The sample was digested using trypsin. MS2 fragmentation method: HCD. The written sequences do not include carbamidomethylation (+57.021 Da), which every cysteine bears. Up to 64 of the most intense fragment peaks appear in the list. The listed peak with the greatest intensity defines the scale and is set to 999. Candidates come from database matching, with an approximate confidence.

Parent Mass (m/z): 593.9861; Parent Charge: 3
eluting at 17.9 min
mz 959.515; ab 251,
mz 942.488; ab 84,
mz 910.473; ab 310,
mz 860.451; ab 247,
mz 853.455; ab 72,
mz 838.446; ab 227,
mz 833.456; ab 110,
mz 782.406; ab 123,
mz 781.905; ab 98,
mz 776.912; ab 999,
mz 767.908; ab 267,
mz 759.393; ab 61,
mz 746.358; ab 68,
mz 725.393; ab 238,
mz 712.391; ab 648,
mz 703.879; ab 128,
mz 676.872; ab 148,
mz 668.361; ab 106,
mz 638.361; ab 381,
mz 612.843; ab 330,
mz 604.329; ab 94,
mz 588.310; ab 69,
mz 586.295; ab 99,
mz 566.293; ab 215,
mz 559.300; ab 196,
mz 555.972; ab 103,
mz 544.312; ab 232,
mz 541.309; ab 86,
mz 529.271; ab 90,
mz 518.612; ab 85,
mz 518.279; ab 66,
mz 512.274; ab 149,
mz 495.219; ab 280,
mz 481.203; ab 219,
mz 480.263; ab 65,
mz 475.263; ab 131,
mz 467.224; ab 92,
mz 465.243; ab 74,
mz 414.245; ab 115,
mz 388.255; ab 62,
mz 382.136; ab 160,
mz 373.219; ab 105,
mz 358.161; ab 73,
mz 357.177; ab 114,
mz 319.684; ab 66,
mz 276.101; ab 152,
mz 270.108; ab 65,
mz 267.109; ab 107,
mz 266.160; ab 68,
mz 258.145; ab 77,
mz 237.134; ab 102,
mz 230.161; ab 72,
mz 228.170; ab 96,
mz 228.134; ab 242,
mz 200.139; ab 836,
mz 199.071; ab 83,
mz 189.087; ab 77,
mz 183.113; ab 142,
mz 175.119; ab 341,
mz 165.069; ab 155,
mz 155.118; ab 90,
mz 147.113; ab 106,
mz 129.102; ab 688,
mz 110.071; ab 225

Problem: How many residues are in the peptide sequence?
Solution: 14 residues long.

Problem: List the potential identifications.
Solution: NLEAQHKELEEKRR 99%

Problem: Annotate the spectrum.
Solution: 110.071 = immonium H, 175.119 = y_1, 200.139 = a_2, 228.134 = b_2, 230.161 = y_3++, 258.145 = internal KE, 266.160 = internal HK, 357.177 = b_3, 414.245 = internal EKR, 467.224 = b_8-NH3++, 475.263 = y_11+++, 480.263 = y_7++, 518.279 = y_12+++, 518.612 = y_12+++ iso1, 544.312 = y_8++, 555.972 = y_13+++, 588.310 = precursor-NH3+++, 604.329 = y_9-NH3++, 612.843 = y_9++, 668.361 = y_10-NH3++, 676.872 = y_10++, 703.879 = y_11-NH3++, 712.391 = y_11++, 767.908 = y_12-H2O++, 776.912 = y_12++, 833.456 = y_13++